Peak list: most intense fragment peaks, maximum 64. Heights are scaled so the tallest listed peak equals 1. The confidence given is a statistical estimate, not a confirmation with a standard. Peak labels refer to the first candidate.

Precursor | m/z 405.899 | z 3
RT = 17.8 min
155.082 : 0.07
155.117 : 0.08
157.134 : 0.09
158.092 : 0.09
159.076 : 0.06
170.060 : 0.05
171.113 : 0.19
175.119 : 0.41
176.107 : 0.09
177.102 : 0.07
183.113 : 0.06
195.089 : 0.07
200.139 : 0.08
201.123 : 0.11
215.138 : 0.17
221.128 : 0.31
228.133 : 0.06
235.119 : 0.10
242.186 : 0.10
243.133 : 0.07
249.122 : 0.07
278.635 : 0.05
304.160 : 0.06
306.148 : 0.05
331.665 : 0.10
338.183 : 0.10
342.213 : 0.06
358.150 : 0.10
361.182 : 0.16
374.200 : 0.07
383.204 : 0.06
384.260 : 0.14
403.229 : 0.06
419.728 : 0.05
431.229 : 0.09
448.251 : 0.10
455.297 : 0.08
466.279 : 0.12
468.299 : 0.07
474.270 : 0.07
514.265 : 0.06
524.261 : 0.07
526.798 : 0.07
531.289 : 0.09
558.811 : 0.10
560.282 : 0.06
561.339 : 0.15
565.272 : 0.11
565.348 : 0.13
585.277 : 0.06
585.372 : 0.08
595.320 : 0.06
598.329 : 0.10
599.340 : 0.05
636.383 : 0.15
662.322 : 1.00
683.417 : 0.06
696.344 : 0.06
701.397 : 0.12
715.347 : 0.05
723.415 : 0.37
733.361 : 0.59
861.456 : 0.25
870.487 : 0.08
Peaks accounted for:
internal-PG 155.082
y1-NH3 158.092
b2 171.113
y1 175.119
internal-KA 200.139
internal-LK 242.186
y2 304.160
y6^2 331.665
y3 361.182
internal-AALK 384.260
y8^2 431.229
b10-NH3^2 448.251
y11^2 558.811
y5 565.272
y6 662.322
y7-H2O 715.347
y7 733.361
y8 861.456
Suggested sequence: VAALKAPGFGER - 0.50; else VAAIKAPGFGER - 0.50
Likely interfering peptide: LETFSAVYRK (3+), giving b2 243.133, y3 466.279, y4 565.348, y5 636.383, y6 723.415

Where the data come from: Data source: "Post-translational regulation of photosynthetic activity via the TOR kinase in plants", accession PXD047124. The biological material was derived from Nicotiana benthamiana. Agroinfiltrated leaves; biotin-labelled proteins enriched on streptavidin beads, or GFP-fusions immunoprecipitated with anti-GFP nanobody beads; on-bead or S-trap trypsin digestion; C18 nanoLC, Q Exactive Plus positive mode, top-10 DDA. Conditions of this sample: material: leaf; treatment: vehicle (DMSO). The proteins underwent trypsin digestion. For these spectra the fragmentation method was HCD.